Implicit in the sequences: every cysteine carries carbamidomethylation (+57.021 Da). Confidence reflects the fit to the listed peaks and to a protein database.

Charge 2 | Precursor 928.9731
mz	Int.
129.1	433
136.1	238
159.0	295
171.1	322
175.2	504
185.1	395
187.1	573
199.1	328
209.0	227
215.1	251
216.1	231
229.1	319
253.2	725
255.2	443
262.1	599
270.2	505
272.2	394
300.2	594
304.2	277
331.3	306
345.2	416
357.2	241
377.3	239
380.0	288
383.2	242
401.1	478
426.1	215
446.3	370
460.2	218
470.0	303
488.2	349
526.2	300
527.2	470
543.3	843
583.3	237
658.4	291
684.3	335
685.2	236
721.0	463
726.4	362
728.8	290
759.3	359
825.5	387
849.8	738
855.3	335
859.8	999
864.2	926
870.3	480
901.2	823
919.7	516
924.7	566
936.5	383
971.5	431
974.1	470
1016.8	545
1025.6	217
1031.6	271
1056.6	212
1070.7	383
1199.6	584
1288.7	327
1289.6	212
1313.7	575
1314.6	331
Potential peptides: {"DAITSGLEVTWTHTPTK": "99%"}
Modified residues: none | Theoretical neutral mass: 1855.9316 Da | Precursor error: +0.0 ppm | Intensity explained: 31% | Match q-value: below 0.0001 | Protein's organism: Mycolicibacterium smegmatis | Observed mass: 1855.932 Da
Annotated peaks: 300.2 is b3 | 1199.6 is y10 | 187.1 is b2 | 919.7 is prec-H2O^2 | 870.3 is y7 | 401.1 is b4 | 527.2 is b6-H2O | 129.1 is y1-H2O | 971.5 is y8 | 345.2 is y3 | 272.2 is a3 | 1070.7 is y9 | 446.3 is y4 | 488.2 is b5 | 684.3 is y6 | 658.4 is b7 | 728.8 is y13^2 | 383.2 is b4-H2O | 583.3 is y5 | 460.2 is a5

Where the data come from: Species: Mycolicibacterium smegmatis. Sample conditions: material: whole cells; medium: Middlebrook 7H9; time: mid-exponential phase (OD600 0.8); genotype: nagA deletion mutant. Digestion was done with trypsin. Measurements were performed with Orbitrap Fusion as the instrument. The fragment scans are low resolution (about ±0.5 m/z).